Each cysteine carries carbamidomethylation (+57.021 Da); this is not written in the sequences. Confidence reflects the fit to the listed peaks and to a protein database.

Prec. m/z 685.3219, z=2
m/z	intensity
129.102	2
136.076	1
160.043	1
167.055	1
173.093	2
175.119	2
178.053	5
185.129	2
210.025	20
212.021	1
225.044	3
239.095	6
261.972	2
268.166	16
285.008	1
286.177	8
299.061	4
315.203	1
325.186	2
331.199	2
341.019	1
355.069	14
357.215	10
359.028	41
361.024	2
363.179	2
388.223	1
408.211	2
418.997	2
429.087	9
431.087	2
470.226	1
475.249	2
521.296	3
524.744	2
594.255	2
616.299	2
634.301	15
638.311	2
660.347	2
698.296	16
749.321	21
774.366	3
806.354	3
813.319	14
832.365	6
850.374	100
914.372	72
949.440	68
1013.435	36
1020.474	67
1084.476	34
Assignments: 850.374 y8-CH4SO; 914.372 y8; 949.440 y9-CH4SO; 1020.474 y10-CH4SO; 1013.435 y9; 1084.476 y10; 749.321 y7-CH4SO; 268.166 b3-H2O; 698.296 y6; 634.301 y6-CH4SO; 813.319 y7; 357.215 b4; 286.177 b3; 175.119 y1; 173.093 b2; 363.179 y3
Rank 1: ATIAVTDTSM(+15.99)GMR
Match confidence: fairly high
Competing matches: ATIAVTDTSMGM(+15.99)R [very low]
From protein: Chitin-binding type-2 domain-containing protein (CHLRE_08g363100v5, A0A2K3DGN6)
Position in protein: 149-161
Protein's organism: Chlamydomonas reinhardtii
Precursor neutral mass: 1368.629 Da
Order taken from the database: A1-T2, T8-M10, G11-M12

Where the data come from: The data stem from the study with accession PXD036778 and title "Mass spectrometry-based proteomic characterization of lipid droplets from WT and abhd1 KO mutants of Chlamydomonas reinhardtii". This sample is of Chlamydomonas reinhardtii origin. Recorded for this sample: material: isolated lipid droplets; treatment: nitrogen starvation; genotype: abhd1-1 knockout. Protein cleavage by trypsin. The instrument used was Q Exactive HF.